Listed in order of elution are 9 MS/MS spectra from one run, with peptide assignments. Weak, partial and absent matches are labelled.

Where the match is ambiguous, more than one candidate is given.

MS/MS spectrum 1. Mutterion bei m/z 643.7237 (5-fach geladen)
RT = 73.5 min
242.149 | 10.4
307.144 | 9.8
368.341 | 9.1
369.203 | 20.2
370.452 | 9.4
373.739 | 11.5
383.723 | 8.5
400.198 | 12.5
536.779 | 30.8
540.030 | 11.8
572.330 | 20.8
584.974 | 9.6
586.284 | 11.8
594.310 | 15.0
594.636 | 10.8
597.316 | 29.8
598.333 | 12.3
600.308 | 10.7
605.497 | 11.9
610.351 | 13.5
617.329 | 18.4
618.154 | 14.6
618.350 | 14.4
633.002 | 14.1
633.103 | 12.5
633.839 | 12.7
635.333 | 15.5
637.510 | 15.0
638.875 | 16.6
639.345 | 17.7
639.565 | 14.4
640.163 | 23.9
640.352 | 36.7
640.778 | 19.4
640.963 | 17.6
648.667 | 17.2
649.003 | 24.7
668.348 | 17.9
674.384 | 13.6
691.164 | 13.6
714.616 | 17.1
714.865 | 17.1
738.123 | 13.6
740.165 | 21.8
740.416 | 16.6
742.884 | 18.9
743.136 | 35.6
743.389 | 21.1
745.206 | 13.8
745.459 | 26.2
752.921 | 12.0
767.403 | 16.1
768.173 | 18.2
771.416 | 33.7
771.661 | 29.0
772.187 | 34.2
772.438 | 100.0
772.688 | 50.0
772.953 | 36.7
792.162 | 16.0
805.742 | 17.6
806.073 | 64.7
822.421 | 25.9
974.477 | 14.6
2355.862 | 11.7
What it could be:
1) ASGAEGRGSRVVTVGSATHYVGTVDMADLHGR via the M+1 peak, likely, 80%
Precursor neutral mass: 3213.582 Da (M+1 peak)
What each peak is: 369.20: y3 | 400.20: y7²⁺ | 586.28: y11²⁺ | 594.31: b19³⁺ | 597.32: y5 | 648.67: b20³⁺ | 649.00: b20³⁺ M+1 | 668.35: y6 | 767.40: b24³⁺ | 805.74: b25³⁺ | 806.07: b25³⁺ M+1 | 822.42: b18²⁺

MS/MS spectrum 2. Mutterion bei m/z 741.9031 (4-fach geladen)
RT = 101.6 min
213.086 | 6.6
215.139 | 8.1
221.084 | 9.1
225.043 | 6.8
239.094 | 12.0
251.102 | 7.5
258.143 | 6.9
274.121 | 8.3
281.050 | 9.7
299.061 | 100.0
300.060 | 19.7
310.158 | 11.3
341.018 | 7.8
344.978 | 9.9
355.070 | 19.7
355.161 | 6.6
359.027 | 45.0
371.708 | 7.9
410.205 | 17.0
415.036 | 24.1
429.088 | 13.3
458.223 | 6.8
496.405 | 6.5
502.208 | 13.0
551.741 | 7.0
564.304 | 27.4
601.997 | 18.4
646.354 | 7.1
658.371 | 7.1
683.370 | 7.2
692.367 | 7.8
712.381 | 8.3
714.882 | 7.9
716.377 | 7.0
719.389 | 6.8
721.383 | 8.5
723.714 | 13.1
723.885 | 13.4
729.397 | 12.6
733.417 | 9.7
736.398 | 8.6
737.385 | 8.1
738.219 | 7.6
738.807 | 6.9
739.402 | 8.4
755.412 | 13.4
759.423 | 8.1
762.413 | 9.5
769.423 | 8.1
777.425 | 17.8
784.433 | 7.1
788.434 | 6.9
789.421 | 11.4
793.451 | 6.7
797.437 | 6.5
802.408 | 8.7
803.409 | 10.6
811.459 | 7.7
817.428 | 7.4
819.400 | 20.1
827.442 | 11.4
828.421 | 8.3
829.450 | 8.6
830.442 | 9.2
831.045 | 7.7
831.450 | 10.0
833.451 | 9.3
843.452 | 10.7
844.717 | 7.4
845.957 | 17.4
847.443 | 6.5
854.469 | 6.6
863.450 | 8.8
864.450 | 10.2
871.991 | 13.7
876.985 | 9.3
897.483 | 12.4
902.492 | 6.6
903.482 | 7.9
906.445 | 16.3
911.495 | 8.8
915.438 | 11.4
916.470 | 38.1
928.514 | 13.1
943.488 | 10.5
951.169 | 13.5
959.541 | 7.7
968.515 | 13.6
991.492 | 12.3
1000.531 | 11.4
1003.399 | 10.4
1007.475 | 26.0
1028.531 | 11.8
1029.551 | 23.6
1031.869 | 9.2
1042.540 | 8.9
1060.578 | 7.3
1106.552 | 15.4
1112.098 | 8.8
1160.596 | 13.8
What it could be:
1) IC[+57.0215]EADRVAIKANIVHLMLSSPEQIQK via the M+1 peak, near certain, 99%
PTMs: carbamidomethylation on C2
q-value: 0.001
From protein: Exportin-2 (Cse1l, Q9ERK4)
Precursor neutral mass: 2963.583 Da (M+1 peak)
Stretches of unproven order: I1-C2, A4-V7, K10-I13, P21-K26
What each peak is: 258.14: y2-NH3 | 274.12: b2 | 355.16: internal PEQ | 371.71: y6²⁺ | 458.22: b8²⁺ | 564.30: b15³⁺ | 602.00: b16³⁺ | 683.37: b18³⁺ | 712.38: b19³⁺ | 719.39: b13-NH3²⁺ | 737.39: prec-NH3⁴⁺ | 755.41: y13²⁺ | 777.43: b14²⁺ | 829.45: y7 | 845.96: b15²⁺ | 854.47: y23³⁺ | 897.48: y24³⁺ | 902.49: b16²⁺ | 915.44: b8 | 916.47: y8 | 959.54: y17-H2O²⁺ | 1028.53: b9 | 1029.55: y9 | 1060.58: y19²⁺ | 1160.60: y10

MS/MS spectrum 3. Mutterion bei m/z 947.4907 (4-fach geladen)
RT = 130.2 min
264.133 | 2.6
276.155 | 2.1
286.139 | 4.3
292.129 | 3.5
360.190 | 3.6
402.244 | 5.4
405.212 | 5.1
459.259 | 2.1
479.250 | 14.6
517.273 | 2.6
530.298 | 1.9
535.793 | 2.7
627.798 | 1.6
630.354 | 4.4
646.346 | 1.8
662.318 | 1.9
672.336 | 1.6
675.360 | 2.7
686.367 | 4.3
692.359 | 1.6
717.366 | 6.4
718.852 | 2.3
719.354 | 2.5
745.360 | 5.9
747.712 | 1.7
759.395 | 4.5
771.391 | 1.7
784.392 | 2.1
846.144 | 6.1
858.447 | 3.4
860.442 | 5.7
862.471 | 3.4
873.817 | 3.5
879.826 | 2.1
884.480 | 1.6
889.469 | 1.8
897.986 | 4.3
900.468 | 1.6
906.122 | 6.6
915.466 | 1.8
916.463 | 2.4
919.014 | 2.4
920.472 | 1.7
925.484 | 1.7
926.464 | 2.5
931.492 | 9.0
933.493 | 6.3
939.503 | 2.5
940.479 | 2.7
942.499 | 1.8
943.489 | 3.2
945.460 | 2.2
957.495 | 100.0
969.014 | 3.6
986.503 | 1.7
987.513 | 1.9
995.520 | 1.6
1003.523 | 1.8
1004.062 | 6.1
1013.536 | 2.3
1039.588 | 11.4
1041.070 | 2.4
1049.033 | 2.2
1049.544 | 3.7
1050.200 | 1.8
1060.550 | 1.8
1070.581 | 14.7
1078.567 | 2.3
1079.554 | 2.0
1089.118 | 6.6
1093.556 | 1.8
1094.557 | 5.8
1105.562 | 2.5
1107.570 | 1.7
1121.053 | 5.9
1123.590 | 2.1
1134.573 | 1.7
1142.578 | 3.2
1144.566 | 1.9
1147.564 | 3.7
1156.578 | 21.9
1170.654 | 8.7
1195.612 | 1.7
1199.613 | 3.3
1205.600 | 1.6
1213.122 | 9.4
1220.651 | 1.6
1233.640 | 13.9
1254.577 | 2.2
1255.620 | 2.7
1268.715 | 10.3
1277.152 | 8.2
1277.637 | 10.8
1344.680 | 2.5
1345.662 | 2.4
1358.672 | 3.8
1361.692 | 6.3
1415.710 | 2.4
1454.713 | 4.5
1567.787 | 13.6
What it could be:
1) NTPVRYTVYC[+57.0215]SLIKVAASC[+57.0215]GAIQYIPTELDQVR via the M+1 peak, near certain, 98%
PTMs: carbamidomethylation on C10 and carbamidomethylation on C19
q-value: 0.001
From protein: Eukaryotic translation initiation factor 3 subunit M (Eif3m, Q99JX4)
Precursor neutral mass: 3785.934 Da (M+1 peak)
Stretches of unproven order: N1-V8, S11-L12, K14-V15, C19-G20, Q31-R33
What each peak is: 264.13: internal QY-CO | 292.13: internal QY | 402.24: y3 | 405.21: internal IQY | 479.25: y8²⁺ | 517.27: y4 | 535.79: y9²⁺ | 627.80: b10²⁺ | 630.35: y5 | 646.35: b17³⁺ | 662.32: b11-H2O²⁺ | 675.36: b18³⁺ | 718.85: b12-H2O²⁺ | 719.35: b12-H2O²⁺ M+1 | 747.71: b20³⁺ | 759.40: y6 | 771.39: b21³⁺ | 784.39: b13²⁺ | 860.44: y7 | 889.47: b15-NH3²⁺ | 897.99: b15²⁺ | 906.12: b24³⁺ | 916.46: y16-H2O²⁺ | 931.49: b8 | 933.49: b16²⁺ | 940.48: y8-NH3 | 957.50: y8 | 969.01: b17²⁺ | 1003.52: b18-H2O²⁺ | 1070.58: y9 | 1094.56: b9 | 1121.05: b20²⁺ | 1147.56: b21-H2O²⁺ | 1156.58: b21²⁺ | 1213.12: b22²⁺ | 1233.64: y10 | 1254.58: b10 | 1277.15: b23²⁺ | 1344.68: y11-NH3 | 1358.67: b24²⁺ | 1361.69: y11 | 1454.71: b12 | 1567.79: b13

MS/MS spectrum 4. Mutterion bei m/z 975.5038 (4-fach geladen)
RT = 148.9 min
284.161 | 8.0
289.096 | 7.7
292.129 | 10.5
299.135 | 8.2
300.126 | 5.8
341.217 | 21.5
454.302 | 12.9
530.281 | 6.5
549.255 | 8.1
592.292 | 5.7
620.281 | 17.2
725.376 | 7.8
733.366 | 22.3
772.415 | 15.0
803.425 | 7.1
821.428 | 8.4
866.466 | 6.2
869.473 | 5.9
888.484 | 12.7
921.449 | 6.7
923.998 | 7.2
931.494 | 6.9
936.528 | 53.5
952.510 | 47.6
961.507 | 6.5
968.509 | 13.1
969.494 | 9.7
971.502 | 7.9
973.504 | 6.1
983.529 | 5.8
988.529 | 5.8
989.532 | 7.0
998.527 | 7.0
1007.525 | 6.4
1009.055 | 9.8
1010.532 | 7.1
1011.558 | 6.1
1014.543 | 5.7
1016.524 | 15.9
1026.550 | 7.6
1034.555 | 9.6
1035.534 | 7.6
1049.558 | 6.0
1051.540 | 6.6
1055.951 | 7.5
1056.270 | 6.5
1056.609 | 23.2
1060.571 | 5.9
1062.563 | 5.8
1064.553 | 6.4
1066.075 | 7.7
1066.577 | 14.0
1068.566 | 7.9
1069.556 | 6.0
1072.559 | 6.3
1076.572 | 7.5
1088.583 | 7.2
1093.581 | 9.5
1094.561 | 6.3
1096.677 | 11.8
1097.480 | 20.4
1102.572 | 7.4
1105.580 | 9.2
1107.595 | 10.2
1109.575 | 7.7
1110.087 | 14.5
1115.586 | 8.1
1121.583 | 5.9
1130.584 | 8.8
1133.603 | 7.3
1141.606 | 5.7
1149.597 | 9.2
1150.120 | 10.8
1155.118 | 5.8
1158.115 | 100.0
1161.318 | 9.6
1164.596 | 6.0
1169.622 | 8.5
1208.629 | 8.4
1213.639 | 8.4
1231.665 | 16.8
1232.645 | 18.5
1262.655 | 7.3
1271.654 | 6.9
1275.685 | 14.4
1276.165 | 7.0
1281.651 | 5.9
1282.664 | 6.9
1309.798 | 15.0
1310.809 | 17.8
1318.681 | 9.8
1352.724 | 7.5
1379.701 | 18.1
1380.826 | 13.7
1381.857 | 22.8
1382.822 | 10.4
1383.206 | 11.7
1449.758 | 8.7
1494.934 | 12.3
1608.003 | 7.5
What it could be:
1) AFC[+57.0215]QLISTLVESSFPSNLGAGLRPPGFDPYLQFLR via the M+1 peak, near certain, 99%
PTMs: carbamidomethylation on C3
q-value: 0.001
From protein: MKIAA0225 protein (Nup205, Q6ZQG1)
Precursor neutral mass: 3897.986 Da (M+1 peak)
Stretches of unproven order: A1-L5, S7-T8, L9-V10, G21-L22, P25-F27, P29-R35
What each peak is: 299.14: internal PSN | 592.29: a5 | 620.28: b5 | 725.38: y12²⁺ | 733.37: b6 | 772.42: y21³⁺ | 803.43: y13²⁺ | 821.43: y22³⁺ | 888.48: y15²⁺ | 921.45: b8 | 924.00: y16²⁺ | 936.53: y7 | 952.51: y17²⁺ | 1009.06: y18²⁺ | 1016.52: b9-H2O | 1051.54: y8 | 1066.08: y19²⁺ | 1066.58: y19²⁺ M+1 | 1093.58: y30³⁺ | 1109.58: y20²⁺ | 1115.59: b10-H2O | 1133.60: b10 | 1149.60: y21-NH3²⁺ | 1158.12: y21²⁺ | 1231.67: y22²⁺ | 1262.66: b11 | 1318.68: y24²⁺ | 1352.72: y11 | 1383.21: y25²⁺ | 1449.76: y12

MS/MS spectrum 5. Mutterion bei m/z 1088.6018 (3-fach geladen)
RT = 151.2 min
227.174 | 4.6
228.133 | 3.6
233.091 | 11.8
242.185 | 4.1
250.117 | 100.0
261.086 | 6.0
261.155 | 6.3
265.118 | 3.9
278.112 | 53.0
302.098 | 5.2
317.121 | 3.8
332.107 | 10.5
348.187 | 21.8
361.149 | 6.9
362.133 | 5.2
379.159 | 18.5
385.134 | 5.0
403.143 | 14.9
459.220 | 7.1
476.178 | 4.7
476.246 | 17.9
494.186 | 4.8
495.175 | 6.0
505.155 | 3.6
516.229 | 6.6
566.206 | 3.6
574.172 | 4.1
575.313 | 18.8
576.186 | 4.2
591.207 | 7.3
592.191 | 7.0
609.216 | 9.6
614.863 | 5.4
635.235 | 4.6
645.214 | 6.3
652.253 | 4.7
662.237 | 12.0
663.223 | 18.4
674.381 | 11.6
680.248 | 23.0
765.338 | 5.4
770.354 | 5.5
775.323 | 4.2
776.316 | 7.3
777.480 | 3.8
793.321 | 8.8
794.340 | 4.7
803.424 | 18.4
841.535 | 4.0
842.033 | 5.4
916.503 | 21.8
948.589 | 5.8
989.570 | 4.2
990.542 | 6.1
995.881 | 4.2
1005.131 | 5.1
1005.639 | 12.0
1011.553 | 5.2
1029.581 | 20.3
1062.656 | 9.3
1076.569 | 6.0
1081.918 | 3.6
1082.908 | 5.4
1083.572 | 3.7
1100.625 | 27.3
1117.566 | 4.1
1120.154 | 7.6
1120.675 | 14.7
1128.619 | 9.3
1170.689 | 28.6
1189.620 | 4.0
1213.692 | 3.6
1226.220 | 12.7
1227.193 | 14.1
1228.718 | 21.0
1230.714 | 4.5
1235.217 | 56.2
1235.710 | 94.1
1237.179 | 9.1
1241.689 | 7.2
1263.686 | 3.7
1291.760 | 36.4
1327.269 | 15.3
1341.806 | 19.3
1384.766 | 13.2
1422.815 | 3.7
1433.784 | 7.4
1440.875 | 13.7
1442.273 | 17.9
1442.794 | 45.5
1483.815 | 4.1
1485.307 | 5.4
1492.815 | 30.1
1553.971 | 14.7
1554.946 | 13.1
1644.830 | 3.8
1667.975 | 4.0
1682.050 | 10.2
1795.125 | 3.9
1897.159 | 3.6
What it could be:
1) NYTDDAIETDDLTIKLVIKALLEVVQSGGK via the M+2 peak, very likely, 90%
PTMs: none
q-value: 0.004
From protein: Proteasome subunit alpha type-7 (Psma7, Q9Z2U0)
Precursor neutral mass: 3262.784 Da (M+2 peak)
Stretches of unproven order: N1-Y2, G28-K30
What each peak is: 227.17: internal LL | 228.13: internal VQ | 242.19: internal IK | 250.12: a2 | 261.09: b2-NH3 | 261.16: y3 | 265.12: internal YT | 278.11: b2 | 302.10: internal DDA | 332.11: internal TDD | 348.19: y4 | 361.15: b3-H2O | 362.13: b3-NH3 | 379.16: b3 | 403.14: internal TDDA | 459.22: y5-NH3 | 476.18: b4-H2O | 476.25: y5 | 494.19: b4 | 575.31: y6 | 591.21: b5-H2O | 592.19: b5-NH3 | 609.22: b5 | 614.86: y12²⁺ | 652.25: a6 | 662.24: b6-H2O | 663.22: b6-NH3 | 674.38: y7 | 680.25: b6 | 765.34: a7 | 775.32: b7-H2O | 776.32: b7-NH3 | 777.48: y15²⁺ | 793.32: b7 | 803.42: y8 | 841.54: y16²⁺ | 842.03: y16²⁺ M+1 | 916.50: y9 | 948.59: y18²⁺ | 1005.13: y19²⁺ | 1005.64: y19²⁺ M+1 | 1029.58: y10 | 1062.66: y20²⁺ | 1081.92: prec-H2O³⁺ | 1100.63: y11 | 1120.15: y21²⁺ | 1170.69: y22²⁺ | 1226.22: y23-H2O²⁺ | 1228.72: y12 | 1235.22: y23²⁺ | 1235.71: y23²⁺ M+1 | 1291.76: y24²⁺ | 1327.27: y25²⁺ | 1341.81: y13 | 1384.77: y26²⁺ | 1433.78: y27-NH3²⁺ | 1440.88: y14 | 1442.27: y27²⁺ | 1483.82: y28-H2O²⁺ | 1492.82: y28²⁺ | 1553.97: y15 | 1682.05: y16 | 1795.13: y17

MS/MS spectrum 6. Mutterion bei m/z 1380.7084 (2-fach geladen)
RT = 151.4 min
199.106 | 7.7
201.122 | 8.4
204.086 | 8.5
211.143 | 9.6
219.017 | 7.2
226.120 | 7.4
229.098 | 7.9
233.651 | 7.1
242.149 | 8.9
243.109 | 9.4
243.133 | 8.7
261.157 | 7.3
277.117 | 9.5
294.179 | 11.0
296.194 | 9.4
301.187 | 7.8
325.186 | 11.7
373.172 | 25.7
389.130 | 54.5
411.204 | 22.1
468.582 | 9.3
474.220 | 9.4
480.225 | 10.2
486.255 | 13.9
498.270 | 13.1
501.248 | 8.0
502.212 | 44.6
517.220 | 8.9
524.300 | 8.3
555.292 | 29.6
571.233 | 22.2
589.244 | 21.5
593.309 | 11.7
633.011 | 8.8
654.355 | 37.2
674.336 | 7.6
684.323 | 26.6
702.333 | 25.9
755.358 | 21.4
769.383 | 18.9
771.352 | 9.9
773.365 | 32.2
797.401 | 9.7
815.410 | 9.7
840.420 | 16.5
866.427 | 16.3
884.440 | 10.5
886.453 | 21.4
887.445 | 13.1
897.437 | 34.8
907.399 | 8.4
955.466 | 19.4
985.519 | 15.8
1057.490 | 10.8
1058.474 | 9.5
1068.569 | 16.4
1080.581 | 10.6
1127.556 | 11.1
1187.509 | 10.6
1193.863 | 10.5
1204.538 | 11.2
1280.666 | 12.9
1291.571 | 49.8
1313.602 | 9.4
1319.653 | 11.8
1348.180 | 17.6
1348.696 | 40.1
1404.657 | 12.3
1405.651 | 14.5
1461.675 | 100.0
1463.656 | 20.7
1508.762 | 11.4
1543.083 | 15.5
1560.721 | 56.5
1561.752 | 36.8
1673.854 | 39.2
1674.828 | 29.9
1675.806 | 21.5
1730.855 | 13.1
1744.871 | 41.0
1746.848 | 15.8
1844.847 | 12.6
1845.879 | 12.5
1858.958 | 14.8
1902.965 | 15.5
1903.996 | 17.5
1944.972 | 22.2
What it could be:
1) ISIPMC[+57.0215]LSLALVGLSFC[+57.0215]GADVGGFFK via the M+1 peak, near certain, 99%
PTMs: carbamidomethylation on C6 and carbamidomethylation on C17
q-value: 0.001
From protein: Neutral alpha-glucosidase AB (Ganab, Q8BHN3)
Precursor neutral mass: 2759.402 Da (M+1 peak)
Stretches of unproven order: I1-S2, I3-C6, S8-L9, G23-F24, F25-K26
What each peak is: 201.12: b2 | 211.14: internal IP | 229.10: internal PM | 294.18: y2 | 296.19: b3-H2O | 389.13: internal PMC[+57.0215] | 498.27: y4 | 502.21: internal IPMC[+57.0215] | 555.29: y5 | 589.24: internal PMC[+57.0215]LS | 654.36: y6 | 674.34: a6 | 684.32: b6-H2O | 702.33: b6 | 769.38: y7 | 797.40: b7-H2O | 815.41: b7 | 840.42: y8 | 884.44: b8-H2O | 897.44: y9 | 1057.49: y10 | 1068.57: b10-H2O | 1187.51: y11-NH3 | 1204.54: y11 | 1291.57: y12 | 1404.66: y13 | 1405.65: y13 M+1 | 1461.68: y14 | 1560.72: y15 | 1673.85: y16 | 1744.87: y17 | 1944.97: y19

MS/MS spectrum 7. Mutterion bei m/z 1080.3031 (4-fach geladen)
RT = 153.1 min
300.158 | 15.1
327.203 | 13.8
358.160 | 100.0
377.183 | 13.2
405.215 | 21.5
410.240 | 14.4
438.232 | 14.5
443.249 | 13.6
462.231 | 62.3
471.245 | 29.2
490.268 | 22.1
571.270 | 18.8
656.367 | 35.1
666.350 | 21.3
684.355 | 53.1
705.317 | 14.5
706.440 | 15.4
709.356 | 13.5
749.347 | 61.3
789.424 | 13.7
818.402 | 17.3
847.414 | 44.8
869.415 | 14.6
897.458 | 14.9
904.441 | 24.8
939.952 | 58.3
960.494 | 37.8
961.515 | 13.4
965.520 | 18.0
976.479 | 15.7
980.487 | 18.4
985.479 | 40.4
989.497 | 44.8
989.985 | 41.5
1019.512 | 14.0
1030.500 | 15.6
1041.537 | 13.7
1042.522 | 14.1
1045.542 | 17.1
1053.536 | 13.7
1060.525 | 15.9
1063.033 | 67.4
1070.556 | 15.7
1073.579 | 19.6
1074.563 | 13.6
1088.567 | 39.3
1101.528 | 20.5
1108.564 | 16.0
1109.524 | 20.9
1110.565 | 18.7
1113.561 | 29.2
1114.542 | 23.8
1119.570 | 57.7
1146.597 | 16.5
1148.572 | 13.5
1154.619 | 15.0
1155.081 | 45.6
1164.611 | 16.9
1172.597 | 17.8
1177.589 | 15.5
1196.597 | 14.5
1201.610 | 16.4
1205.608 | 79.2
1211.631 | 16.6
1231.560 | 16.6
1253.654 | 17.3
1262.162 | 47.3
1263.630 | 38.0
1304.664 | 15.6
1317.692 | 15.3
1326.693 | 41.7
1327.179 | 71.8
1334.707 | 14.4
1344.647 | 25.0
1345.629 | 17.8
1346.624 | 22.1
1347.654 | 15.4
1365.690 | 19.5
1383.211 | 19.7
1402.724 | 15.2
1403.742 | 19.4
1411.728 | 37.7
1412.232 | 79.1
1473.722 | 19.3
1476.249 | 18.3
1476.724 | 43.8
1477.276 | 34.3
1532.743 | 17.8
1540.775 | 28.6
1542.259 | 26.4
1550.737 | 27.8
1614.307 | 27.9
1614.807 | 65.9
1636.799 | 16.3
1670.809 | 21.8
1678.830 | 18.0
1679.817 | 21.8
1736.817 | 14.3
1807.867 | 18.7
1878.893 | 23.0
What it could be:
1) LDELGGVYLQFEEGLELTALFVAATYKLMDHVGTEPSMK via the M+3 peak, near certain, 99%
PTMs: none
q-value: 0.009
From protein: Dolichyl-diphosphooligosaccharide--protein glycosyltransferase subunit 2 (Rpn2, Q9DBG6)
Precursor neutral mass: 4317.183 Da (M+3 peak)
Stretches of unproven order: L1-E3, G5-V7, Y26-K27, M29-D30, H31-V32, G33-E35, P36-K39
What each peak is: 300.16: internal ELG | 327.20: internal LGGV | 358.16: b3 | 377.18: internal GGVY | 405.22: internal YLQ | 443.25: a4 | 462.23: y4 | 471.25: b4 | 666.35: b7-H2O | 684.36: b7 | 749.35: y7 | 818.40: y14²⁺ | 847.41: b8 | 904.44: y16²⁺ | 939.95: y17²⁺ | 960.49: b9 | 980.49: y18-H2O²⁺ | 985.48: y9 | 989.50: y18²⁺ | 1063.03: y19²⁺ | 1070.56: b10-H2O | 1088.57: b10 | 1110.57: y20-H2O²⁺ | 1119.57: y20²⁺ | 1155.08: y21²⁺ | 1196.60: y22-H2O²⁺ | 1205.61: y22²⁺ | 1231.56: y11 | 1253.65: y23-NH3²⁺ | 1262.16: y23²⁺ | 1317.69: y24-H2O²⁺ | 1326.69: y24²⁺ | 1344.65: y12 | 1347.65: b12-NH3 | 1383.21: y25²⁺ | 1402.72: y26-H2O²⁺ | 1411.73: y26²⁺ | 1412.23: y26²⁺ M+1 | 1476.25: y27²⁺ | 1477.28: b27-H2O²⁺ | 1532.74: b14-H2O | 1540.78: y28²⁺ | 1550.74: b14 | 1614.31: y29²⁺ | 1614.81: y29²⁺ M+1 | 1736.82: y15 | 1807.87: y16 | 1878.89: y17

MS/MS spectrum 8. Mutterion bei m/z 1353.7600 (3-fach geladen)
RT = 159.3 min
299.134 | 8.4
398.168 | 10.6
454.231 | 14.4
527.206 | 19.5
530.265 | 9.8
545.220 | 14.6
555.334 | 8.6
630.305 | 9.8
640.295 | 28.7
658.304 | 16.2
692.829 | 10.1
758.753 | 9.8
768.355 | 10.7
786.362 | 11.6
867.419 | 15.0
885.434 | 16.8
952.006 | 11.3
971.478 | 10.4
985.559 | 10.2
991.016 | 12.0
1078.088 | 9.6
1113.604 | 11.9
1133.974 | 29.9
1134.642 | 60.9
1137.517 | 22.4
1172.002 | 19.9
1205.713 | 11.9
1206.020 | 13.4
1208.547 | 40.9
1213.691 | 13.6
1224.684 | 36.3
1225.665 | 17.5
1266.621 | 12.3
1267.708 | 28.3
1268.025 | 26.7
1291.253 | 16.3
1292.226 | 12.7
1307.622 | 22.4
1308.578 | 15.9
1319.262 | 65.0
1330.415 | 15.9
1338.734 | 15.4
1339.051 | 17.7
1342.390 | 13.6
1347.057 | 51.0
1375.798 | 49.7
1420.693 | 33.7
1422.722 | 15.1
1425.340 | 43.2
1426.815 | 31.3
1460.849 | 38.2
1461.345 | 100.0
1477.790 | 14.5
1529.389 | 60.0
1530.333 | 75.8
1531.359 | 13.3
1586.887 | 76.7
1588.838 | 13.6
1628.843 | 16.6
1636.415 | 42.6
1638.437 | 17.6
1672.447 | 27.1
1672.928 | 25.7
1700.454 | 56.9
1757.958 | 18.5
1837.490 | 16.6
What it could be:
1) AGEEGTIGAVDHAVIGGVVAVVVFAMLC[+57.0215]LLIILGRYFAR via the M+2 peak, very likely, 90%
PTMs: carbamidomethylation on C28
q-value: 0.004
From protein: Cell adhesion molecule 1 (Cadm1, Q8R5M8)
Precursor neutral mass: 4058.258 Da (M+2 peak)
Stretches of unproven order: A1-T6, G8-A9, G16-V21, V22-M26, L27-R39
What each peak is: 527.21: b6-H2O | 545.22: b6 | 630.31: a7 | 640.30: b7-H2O | 658.30: b7 | 768.36: b9-H2O | 786.36: b9 | 867.42: b10-H2O | 885.43: b10 | 952.01: b21²⁺ | 1137.52: b12 | 1208.55: b13 | 1225.67: b26²⁺ | 1307.62: b14 | 1319.26: y24²⁺ | 1347.06: prec-H2O³⁺ | 1375.80: y25²⁺ | 1420.69: b15 | 1425.34: y26²⁺ | 1460.85: y27²⁺ | 1461.35: y27²⁺ M+1 | 1529.39: y28²⁺ | 1586.89: y29²⁺ | 1636.42: y30²⁺ | 1700.45: y32²⁺

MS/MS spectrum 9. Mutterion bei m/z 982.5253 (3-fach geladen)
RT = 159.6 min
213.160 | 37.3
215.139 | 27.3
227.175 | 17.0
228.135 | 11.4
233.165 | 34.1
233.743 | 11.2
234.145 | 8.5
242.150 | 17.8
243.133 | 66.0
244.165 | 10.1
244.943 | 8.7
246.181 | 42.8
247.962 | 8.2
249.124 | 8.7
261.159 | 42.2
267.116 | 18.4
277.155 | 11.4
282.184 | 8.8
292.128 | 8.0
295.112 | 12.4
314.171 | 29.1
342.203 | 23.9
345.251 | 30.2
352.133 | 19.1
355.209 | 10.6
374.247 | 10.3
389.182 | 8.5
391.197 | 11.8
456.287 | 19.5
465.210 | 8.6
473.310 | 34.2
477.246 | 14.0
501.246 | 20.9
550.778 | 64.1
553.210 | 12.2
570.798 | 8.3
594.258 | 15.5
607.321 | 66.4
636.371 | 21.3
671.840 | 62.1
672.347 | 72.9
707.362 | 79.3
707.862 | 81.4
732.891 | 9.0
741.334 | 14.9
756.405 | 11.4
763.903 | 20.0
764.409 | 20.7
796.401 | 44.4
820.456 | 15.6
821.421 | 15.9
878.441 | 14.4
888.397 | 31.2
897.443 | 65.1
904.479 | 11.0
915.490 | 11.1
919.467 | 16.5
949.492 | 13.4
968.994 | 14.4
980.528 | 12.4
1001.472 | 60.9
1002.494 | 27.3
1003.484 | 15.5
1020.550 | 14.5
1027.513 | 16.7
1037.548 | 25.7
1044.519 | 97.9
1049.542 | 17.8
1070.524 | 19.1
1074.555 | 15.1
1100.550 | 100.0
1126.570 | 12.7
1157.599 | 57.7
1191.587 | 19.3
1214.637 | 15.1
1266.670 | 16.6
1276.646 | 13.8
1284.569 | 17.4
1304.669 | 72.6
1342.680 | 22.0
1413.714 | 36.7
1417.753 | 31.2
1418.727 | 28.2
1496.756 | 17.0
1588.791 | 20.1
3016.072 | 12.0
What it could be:
1) M[+15.9949]FGLEFFLVLEALLFLFTC[+57.0215]YQVVK via the M+2 peak, near certain, 99%
PTMs: oxidation on M1 and carbamidomethylation on C19
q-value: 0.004
Precursor neutral mass: 2944.554 Da (M+2 peak)
Stretches of unproven order: M1-F2, L10-E11, V23-K24
What each peak is: 246.18: y2 | 267.12: a2 | 295.11: b2 | 314.17: internal LEA | 342.20: internal VLE | 345.25: y3 | 352.13: b3 | 374.25: internal LLF | 391.20: internal YQV | 456.29: y4-NH3 | 465.21: b4 | 473.31: y4 | 553.21: internal TC[+57.0215]YQ | 570.80: y9-NH3²⁺ | 594.26: b5 | 636.37: y5 | 741.33: b6 | 796.40: y6 | 888.40: b7 | 897.44: y7 | 1001.47: b8 | 1044.52: y8 | 1100.55: b9 | 1157.60: y9 | 1304.67: y10 | 1342.68: b11 | 1413.71: b12 | 1417.75: y11

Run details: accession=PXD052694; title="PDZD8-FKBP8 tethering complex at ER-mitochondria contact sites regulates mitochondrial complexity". Organism of origin: Mus musculus. Proximity labeling with TurboID knocked into the endogenous Pdzd8 locus of mouse Neuro2a cells was used to identify proteins near PDZD8 at ER-mitochondria contact sites. Cells were labeled with biotin and biotinylated peptides were enriched and identified by LC-MS/MS. Biotin 50 µM 30 min labeling; SDS lysis, acetone precipitation, urea denaturation, reduction/alkylation, trypsin digestion, streptavidin bead enrichment of biotinylated peptides; nano-LC C18 120 min gradient, Q Exactive Plus, top-15 HCD DDA. Protein cleavage by trypsin.